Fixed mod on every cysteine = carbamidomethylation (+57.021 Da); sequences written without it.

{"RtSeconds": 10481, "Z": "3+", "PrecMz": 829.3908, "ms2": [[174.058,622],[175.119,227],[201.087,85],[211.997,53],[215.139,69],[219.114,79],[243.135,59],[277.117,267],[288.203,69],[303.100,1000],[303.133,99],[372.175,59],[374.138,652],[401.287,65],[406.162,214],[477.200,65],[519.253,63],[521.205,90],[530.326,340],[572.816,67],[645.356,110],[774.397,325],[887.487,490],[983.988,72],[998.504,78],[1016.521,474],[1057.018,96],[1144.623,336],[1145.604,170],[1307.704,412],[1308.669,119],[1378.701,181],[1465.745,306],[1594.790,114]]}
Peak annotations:
* 174.058 = b(1)
* 175.119 = y(1)
* 201.087 = EA internal
* 215.139 = EI-CO internal
* 219.114 = AF internal
* 243.135 = EI internal
* 277.117 = FE internal
* 288.203 = y(2)
* 303.100 = b(2)
* 372.175 = EEI internal
* 374.138 = b(3)
* 401.287 = y(3)
* 406.162 = FEE internal
* 477.200 = EAFE internal
* 521.205 = b(4)
* 530.326 = y(4)
* 572.816 = y(9)^2+
* 645.356 = y(5)
* 774.397 = y(6)
* 887.487 = y(7)
* 998.504 = y(8)-H2O
* 1016.521 = y(8)
* 1057.018 = y(17)^2+
* 1144.623 = y(9)
* 1378.701 = y(11)
* 1465.745 = y(12)
* 1594.790 = y(13)
Suggested sequence: [+42.0106]-MEAFEEIESAYKEIEDEIIR [99%]
Mods: acetylation on the N-terminus
Precursor error: -2.6 ppm
Intensity explained: 87%
Taxon: Plasmodium berghei
Neutral mass: 2485.151 Da

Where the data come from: The peptides come from proteins digested with trypsin. The mass spectrometer was Q Exactive Plus.